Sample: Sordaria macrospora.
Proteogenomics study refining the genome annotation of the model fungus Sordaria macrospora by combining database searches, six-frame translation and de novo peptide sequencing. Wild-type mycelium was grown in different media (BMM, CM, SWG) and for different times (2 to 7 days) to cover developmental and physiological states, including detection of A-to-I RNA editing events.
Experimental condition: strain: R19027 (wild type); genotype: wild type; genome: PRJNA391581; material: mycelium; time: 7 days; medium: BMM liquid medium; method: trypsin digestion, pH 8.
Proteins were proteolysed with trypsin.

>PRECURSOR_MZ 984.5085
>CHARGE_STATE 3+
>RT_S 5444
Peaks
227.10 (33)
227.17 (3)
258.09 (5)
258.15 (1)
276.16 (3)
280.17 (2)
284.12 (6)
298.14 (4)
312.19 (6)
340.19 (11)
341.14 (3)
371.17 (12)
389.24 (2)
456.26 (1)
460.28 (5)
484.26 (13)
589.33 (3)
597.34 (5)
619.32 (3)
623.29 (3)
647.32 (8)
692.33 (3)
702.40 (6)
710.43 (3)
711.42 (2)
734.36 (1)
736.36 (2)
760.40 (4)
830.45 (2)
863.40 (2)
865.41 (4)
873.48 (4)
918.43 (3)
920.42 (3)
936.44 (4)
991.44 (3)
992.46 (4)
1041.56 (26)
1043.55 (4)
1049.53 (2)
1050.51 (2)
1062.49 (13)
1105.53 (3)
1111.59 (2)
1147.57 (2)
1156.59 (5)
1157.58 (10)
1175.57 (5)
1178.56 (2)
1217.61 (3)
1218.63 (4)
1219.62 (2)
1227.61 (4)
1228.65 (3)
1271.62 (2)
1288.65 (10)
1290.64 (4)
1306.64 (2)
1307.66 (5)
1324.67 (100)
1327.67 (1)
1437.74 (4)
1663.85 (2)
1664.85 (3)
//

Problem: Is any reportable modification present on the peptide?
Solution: Yes, this peptide carries carbamidomethylation on C4.

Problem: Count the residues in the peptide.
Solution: It has 28 residues.

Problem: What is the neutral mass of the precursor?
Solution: Subtract 1.00728 from the m/z and multiply the result by 3: 2950.504 Da.

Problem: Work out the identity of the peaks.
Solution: 227.10 = internal-PE, 227.17 = b2, 258.09 = internal-PC(+57.02), 258.15 = y2-H2O, 276.16 = y2, 284.12 = internal-PAD, 298.14 = internal-APE, 340.19 = internal-PEI, 341.14 = internal-PADG, 371.17 = internal-LPC(+57.02), 389.24 = y3, 456.26 = a4, 460.28 = y4, 484.26 = b4, 589.33 = y5, 597.34 = b5, 647.32 = internal-PC(+57.02)ILY, 702.40 = y6, 710.43 = b6, 830.45 = y7, 873.48 = b7, 1041.56 = y10, 1156.59 = y11, 1217.61 = b11, 1227.61 = y12, 1288.65 = b12, 1306.64 = y13-H2O, 1307.66 = y13-NH3, 1324.67 = y13, 1437.74 = y14, 1663.85 = y16, 1664.85 = y16 isotope

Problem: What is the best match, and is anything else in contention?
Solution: ILPC(+57.02)ILYSEGAAPEIPADGPGQLEALEK (firm, 99%)

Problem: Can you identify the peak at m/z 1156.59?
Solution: Assignment for m/z 1156.59: y11, i.e. the last 11 residues (DGPGQLEALEK), charge 1+.

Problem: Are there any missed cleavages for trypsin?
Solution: Missed sites: 0.

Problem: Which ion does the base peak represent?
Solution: m/z 1324.67 corresponds to y13, i.e. the last 13 residues (PADGPGQLEALEK), charge 1+.

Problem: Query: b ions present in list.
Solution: b2, b4, b5, b6, b7, b11 and b12.